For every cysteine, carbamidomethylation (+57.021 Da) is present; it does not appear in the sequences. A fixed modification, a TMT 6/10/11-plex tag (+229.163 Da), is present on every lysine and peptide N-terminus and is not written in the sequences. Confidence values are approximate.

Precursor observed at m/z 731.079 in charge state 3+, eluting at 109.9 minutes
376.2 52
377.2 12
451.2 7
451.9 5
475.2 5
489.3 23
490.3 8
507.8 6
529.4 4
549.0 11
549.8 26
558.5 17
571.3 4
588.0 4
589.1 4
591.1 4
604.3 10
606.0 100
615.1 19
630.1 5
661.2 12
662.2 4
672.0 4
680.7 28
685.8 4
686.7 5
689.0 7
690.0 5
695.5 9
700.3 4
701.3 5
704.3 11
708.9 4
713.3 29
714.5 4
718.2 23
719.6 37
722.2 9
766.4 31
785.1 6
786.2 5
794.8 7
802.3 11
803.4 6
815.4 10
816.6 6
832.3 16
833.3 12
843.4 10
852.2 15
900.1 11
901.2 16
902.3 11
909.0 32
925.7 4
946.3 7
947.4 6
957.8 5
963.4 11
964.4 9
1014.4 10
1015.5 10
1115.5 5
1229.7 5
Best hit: DALCLVLTIMNGGDLK
ID confidence: 50%
Alternatives: DALCLVLTLMNGGDLK, probability 50%
These differ only by I and L, which have the same mass.
Measured neutral mass: 2190.215 Da
Peak annotations (best match):
y(1) 376.2
y(1) M+1 377.2
y(2) 489.3
y(2) M+1 490.3
b(8)^2 558.5
y(3) 604.3
b(9)^2 615.1
y(4) 661.2
y(4) M+1 662.2
b(10)^2 680.7
y(11)^2 695.5
y(5)-18 700.3
y(5)-17 701.3
y(5) 718.2
b(12)^2 766.4
b(5) 802.3
b(5) M+1 803.4
y(6)-17 815.4
y(6) 832.3
b(14)^2 852.2
b(6) 901.2
b(6) M+1 902.3
b(15)^2 909.0
y(7)-17 946.3
y(7) 963.4
b(7) 1014.4
b(8) 1115.5

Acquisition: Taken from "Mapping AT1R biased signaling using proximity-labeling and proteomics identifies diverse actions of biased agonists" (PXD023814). Sample from Homo sapiens. Doxycycline-induced AT1R-APEX cells, biotin-phenol/H2O2 labeling, TCA precipitation, streptavidin enrichment, LysC/trypsin on-bead digestion, SL-TMT labeling and pooling, Sep-Pak C18; Orbitrap Fusion / Fusion Lumos LC-MS/MS. Enzymatic digestion was performed using trypsin. Fragment ions were generated by CID. MS2 resolution: low (0.5 m/z tolerance).